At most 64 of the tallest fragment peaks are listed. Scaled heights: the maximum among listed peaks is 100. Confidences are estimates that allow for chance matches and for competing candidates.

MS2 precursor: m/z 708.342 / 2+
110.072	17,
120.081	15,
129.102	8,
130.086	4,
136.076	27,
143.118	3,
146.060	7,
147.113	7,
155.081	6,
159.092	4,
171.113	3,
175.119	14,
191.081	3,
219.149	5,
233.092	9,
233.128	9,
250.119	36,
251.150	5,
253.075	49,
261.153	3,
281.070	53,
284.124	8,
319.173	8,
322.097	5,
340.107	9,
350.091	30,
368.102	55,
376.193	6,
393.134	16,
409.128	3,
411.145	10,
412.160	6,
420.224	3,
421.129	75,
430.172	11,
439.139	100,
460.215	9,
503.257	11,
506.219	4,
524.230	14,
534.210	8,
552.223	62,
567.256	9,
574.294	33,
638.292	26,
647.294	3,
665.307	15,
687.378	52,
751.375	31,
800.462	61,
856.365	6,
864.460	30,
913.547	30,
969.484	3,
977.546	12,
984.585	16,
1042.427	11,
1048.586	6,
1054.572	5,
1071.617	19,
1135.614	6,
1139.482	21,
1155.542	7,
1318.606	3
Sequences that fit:
* C(+39.99)HSALLLATM(+15.99)GSR (prob. 0.75)
Precursor neutral mass: 1414.669 Da
Fragment matches: 175.119: y1; 319.173: y3; 567.256: y5; 638.292: y6; 751.375: y7; 376.193: y7++; 864.460: y8; 977.546: y9; 1048.586: y10; 1135.614: y11; 281.070: b2; 368.102: b3; 439.139: b4; 552.223: b5; 665.307: b6; 503.257: y5-CH4SO; 574.294: y6-CH4SO; 687.378: y7-CH4SO; 800.462: y8-CH4SO; 913.547: y9-CH4SO; 984.585: y10-CH4SO; 1071.617: y11-CH4SO; 350.091: b3-H2O; 421.129: b4-H2O; 534.210: b5-H2O; 647.294: b6-H2O; 253.075: a2; 340.107: a3; 411.145: a4; 524.230: a5; 110.072: imm(H)

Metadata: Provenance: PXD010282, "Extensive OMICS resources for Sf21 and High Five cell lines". Organisms in this study: Spodoptera frugiperda and Trichoplusia ni. Sample conditions: strain: Sf21; material: cells; extract: tryptic peptides, high pH reversed-phase prefractionated; method: MaxQuant Andromeda peak list, HCD FTMS. The proteins underwent trypsin digestion. These are deconvoluted peaks, so an ion of higher charge, the precursor included, can appear at its 1+ m/z.